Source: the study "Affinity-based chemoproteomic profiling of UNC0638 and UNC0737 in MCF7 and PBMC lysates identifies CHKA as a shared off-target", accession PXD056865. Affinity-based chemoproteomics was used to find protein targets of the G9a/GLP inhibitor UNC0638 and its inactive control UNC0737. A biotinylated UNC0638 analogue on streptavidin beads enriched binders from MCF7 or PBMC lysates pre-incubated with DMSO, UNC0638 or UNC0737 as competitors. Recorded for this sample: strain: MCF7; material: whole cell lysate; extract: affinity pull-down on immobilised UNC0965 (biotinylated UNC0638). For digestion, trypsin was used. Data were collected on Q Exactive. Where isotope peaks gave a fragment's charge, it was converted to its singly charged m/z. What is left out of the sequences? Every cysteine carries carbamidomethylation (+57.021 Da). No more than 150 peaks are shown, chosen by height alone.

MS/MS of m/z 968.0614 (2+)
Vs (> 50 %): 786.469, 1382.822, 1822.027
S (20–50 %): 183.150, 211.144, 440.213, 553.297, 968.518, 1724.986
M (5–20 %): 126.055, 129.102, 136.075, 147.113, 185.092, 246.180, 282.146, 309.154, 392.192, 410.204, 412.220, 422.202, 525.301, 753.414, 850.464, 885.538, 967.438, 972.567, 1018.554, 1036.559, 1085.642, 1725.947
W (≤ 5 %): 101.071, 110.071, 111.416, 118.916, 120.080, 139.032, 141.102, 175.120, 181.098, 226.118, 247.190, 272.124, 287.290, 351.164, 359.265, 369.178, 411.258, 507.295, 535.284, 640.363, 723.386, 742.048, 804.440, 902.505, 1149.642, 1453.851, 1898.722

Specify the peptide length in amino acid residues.
It contains 20 residues.

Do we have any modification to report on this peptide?
The answer is no.

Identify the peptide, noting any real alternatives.
IPPSSAPTVLSVPAGTTIVK
Probability: 0.99

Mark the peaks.
147.113,y1
246.180,y2
359.265,y3
786.469,y8
885.538,y9
972.567,y10
1085.642,y11
1382.822,y14
1453.851,y15
1724.986,y18
1822.027,y19
211.144,b2
553.297,b6
850.464,b9
1149.642,b12
129.102,y1-H2O
902.505,y19-H2O++
535.284,b6-H2O
183.150,a2
525.301,a6
185.092,PS internal
226.118,PAG internal
272.124,PSS internal
282.146,PPS internal
369.178,PPSS internal
411.258,PTVL internal
440.213,PPSSA internal

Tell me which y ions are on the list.
y1, y2, y3, y8, y9, y10, y11, y14, y15, y18 and y19.

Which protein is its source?
Host cell factor 1 (HCFC1, P51610), residues 559 to 578.

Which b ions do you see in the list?
b2, b6, b9 and b12.